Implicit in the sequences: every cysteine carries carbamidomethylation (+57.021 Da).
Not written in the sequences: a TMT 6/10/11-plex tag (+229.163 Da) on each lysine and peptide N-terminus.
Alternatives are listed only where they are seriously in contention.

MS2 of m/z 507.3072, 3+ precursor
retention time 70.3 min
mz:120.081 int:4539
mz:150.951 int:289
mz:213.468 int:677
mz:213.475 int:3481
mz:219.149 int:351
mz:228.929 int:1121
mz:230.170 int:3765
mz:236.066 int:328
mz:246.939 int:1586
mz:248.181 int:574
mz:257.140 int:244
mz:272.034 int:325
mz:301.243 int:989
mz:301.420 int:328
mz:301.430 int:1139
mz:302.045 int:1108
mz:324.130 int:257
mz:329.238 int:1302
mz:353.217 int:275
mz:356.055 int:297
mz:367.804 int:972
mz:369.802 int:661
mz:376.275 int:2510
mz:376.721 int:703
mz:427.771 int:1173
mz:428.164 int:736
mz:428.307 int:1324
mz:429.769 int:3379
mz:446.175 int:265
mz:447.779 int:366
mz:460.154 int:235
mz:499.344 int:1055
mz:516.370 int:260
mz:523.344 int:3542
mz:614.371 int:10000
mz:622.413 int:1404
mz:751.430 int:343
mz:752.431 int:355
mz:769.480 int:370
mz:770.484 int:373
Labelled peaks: imm. F 120.081; cleaved tag 230.170; a1 301.243; internal ADH 324.130; b1 329.238; y1 376.275; b2 428.307; b3 499.344; y2 523.344; b4 614.371; y3 622.413; b5 751.430; y4 769.480
Sequence: VVADHFVFK - 99%
Formula: C68[13C]8H116N14[15N]2O16 | Calculated mass: 1518.8964 Da | Error: +2.2 ppm | Share of listed intensity explained: 59% | Backbone bonds with an ion: 8 of 8 | Protein: DGAT1/2-independent enzyme synthesizing storage lipids (Tmem68, Q9D850) | Residues: 153-161 | Precursor neutral mass: 1518.900 Da | Stretches of unproven order: none

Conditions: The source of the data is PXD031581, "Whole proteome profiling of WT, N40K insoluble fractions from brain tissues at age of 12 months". The sample was prepared from Mus musculus. Experimental condition: run type: fraction series; material: hippocampus; time: 12 months of age; extract: RIPA-insoluble fraction (8 M urea, 2% SDS); tmt mix: wild type and N40K transgenic; fraction: 25. Digestion enzyme: trypsin. MS instrument: Q Exactive HF | fragmentation: HCD.